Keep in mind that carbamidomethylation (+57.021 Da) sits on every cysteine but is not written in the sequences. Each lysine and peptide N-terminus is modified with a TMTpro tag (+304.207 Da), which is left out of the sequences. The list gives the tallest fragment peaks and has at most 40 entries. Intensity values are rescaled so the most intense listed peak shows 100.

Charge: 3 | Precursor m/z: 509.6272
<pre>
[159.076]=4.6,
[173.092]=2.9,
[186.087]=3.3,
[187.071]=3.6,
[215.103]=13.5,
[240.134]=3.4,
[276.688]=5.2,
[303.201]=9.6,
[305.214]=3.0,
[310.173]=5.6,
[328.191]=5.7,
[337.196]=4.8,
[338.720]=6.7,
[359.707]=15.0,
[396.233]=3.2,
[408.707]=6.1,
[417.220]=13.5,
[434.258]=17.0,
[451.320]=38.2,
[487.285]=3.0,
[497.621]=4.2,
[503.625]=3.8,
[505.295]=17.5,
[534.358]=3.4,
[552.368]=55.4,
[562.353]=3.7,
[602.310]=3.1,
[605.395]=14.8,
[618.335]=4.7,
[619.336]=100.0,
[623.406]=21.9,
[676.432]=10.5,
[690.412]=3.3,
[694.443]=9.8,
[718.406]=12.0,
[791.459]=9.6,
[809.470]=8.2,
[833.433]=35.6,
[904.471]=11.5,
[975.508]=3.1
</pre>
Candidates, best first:
1. EANVDAATK	confident, 99%
Modified residues: only the fixed ones
Calculated mass: 1525.8597 Da
Precursor error: +0.0 ppm
Explained intensity: 87%
Bonds covered: 8 of 8
Protein: Ankyrin-3 (Ank3, G5E8K5)
Neutral mass: 1525.860 Da
Residues whose order the peaks leave open: none
Peak identities: 451.320: y1, 552.368: y2, 276.688: y2++, 623.406: y3, 694.443: y4, 809.470: y5, 434.258: b1, 505.295: b2, 619.336: b3, 718.406: b4, 833.433: b5, 904.471: b6, 975.508: b7, 534.358: y2-H2O, 605.395: y3-H2O, 303.201: y3-H2O++, 676.432: y4-H2O, 338.720: y4-H2O++, 791.459: y5-H2O, 396.233: y5-H2O++, 487.285: b2-H2O, 602.310: b3-NH3, 690.412: a4, 503.625: parent-H2O+++, 159.076: DA-CO internal, 173.092: AT internal, 186.087: AN internal, 187.071: DA internal, 215.103: VD internal, 305.214: intact tag

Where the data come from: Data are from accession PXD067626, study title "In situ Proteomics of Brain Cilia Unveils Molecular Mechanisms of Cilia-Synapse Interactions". This sample is of Mus musculus origin. Proteins were cut into peptides with trypsin. Spectra were acquired by HCD fragmentation.